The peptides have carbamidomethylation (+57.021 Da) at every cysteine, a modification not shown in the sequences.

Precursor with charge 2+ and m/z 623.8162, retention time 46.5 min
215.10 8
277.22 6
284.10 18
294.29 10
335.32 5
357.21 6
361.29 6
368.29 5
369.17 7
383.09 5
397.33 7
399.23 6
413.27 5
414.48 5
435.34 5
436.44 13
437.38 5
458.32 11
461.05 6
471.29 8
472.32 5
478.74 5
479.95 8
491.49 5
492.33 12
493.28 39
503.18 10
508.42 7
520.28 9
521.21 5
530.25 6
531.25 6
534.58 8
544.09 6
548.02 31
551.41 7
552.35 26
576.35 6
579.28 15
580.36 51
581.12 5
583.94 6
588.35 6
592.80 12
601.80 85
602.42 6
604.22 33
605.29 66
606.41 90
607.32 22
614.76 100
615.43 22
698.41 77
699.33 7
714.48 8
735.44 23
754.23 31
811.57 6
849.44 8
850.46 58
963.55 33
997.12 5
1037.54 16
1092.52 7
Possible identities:
1. GPEIDIEGPEGK[Label:13C(6)] | 0.99
PTMs: a heavy SILAC label on K12 | Monoisotopic mass: 1245.6184 Da | Precursor error: -0.5 ppm | Matched intensity: 35% | Bonds covered: 7 of 11 | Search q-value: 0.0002 | Organism: Mus musculus | Order not fixed by the main ion series: G1-P2, I6-E7, P9-E10, G11-K12
Identified fragments:
- 614.76: parent-H2O++
- 605.29: y6-NH3
- 850.46: y8
- 493.28: y5
- 963.55: y9
- 735.44: y7
- 284.10: b3
- 1037.54: b10
- 436.44: y4
- 1092.52: y10
- 397.33: b4
- 369.17: a4
- 437.38: y4 M+1
- 368.29: y7++

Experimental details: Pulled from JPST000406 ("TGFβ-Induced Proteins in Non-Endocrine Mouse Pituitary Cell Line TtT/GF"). The sample was prepared from Mus musculus. The study asks which proteins are induced by TGFβ in the mouse pituitary cell line TtT/GF, which has folliculostellate and pericyte-like properties. SILAC was used: vehicle-treated cells in light medium were mixed with heavy-labelled cells treated with TGFβ or with the TGFβ receptor I inhibitor SB431542, in three experiments, with fractionated samples measured twice. Sample details: strain: TtT/GF; material: cultured cells; silac mix: vehicle (light) and SB431542 TGFβ receptor I inhibitor (heavy); fraction: fraction 1. The protease used was trypsin. Measured on LTQ Orbitrap. The fragment scans are low resolution (about ±0.5 m/z).